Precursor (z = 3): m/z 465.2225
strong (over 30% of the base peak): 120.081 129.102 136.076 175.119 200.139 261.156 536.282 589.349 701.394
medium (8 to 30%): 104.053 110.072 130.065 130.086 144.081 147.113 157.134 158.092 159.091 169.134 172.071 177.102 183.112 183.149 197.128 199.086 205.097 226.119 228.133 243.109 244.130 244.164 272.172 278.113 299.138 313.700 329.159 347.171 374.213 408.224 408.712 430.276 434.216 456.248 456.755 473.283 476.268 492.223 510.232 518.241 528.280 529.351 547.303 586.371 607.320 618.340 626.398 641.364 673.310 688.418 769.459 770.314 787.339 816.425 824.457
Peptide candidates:
1. KW(diox)YYNAAGFNK: 90%
Cleavages seen: 7 of 10; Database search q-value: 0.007; Species: Mus musculus; Precursor neutral mass: 1392.646 Da
Assigned peaks: 136.076 = imm. Y, 129.102 = y1-H2O, 261.156 = y2, 536.282 = y5, 120.081 = imm. F, 147.113 = y1, 347.171 = b2, 510.232 = b3, 244.130 = y2-NH3, 130.086 = y1-NH3, 492.223 = b3-H2O, 329.159 = b2-H2O, 408.224 = y3, 787.339 = b5, 159.091 = imm. W, 607.320 = y6, 770.314 = b5-NH3

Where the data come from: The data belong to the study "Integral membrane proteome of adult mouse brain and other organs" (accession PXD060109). Species: Mus musculus. Sample details: genotype: wild type; material: heart; extract: integral membrane fraction (carbonate-extracted); time: adult. The peptides result from digestion with trypsin.